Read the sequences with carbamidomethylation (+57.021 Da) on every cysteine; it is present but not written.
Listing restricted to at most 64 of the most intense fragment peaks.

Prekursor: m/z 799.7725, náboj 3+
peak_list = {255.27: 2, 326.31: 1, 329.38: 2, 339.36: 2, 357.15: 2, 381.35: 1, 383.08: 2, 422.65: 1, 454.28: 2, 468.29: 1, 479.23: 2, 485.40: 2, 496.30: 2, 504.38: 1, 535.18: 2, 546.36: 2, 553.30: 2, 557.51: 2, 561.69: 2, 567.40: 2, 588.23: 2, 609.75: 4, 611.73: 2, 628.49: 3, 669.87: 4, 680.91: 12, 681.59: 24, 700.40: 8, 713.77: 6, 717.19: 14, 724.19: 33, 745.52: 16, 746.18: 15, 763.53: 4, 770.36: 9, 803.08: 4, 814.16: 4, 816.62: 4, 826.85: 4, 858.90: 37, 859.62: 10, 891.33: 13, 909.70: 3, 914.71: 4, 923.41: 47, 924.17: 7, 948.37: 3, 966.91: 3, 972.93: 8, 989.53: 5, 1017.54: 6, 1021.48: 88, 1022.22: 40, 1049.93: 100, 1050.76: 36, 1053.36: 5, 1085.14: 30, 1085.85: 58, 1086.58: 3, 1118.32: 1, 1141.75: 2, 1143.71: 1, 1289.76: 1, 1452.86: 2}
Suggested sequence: NLAGPVEIIGNIM[Oxidation]EISNLLN[Deamidated]KK - very weak or NLAGPVEIIGN[Deamidated]IM[Oxidation]EISNLLNKK - very weak or NLAGPVEIIGNIM[Oxidation]EISN[Deamidated]LLNKK - very weak or N[Deamidated]LAGPVEIIGNIM[Oxidation]EISNLLNKK - very weak
Neutral mass: 2396.296 Da
Peak annotations for the leading candidate: 669.87 is b13²⁺, 681.59 is y18³⁺ or b7, 717.19 is y12²⁺, 724.19 is y20³⁺, 746.18 is y13²⁺, 858.90 is y15²⁺, 891.33 is b17²⁺, 914.71 is y16-H2O²⁺, 923.41 is y16²⁺, 972.93 is y17²⁺, 1021.48 is y18²⁺, 1049.93 is y19²⁺, 1085.85 is y20²⁺

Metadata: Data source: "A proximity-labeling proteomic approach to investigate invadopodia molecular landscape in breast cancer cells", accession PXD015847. The sample originates from Homo sapiens. Sample conditions: strain: MDA-MB-231; material: cells; extract: avidin pulldown of biotinylated proteins. The proteins had been digested by trypsin. MS used: LTQ Orbitrap Velos. Fragments were measured at unit resolution, so match them within 0.5 m/z.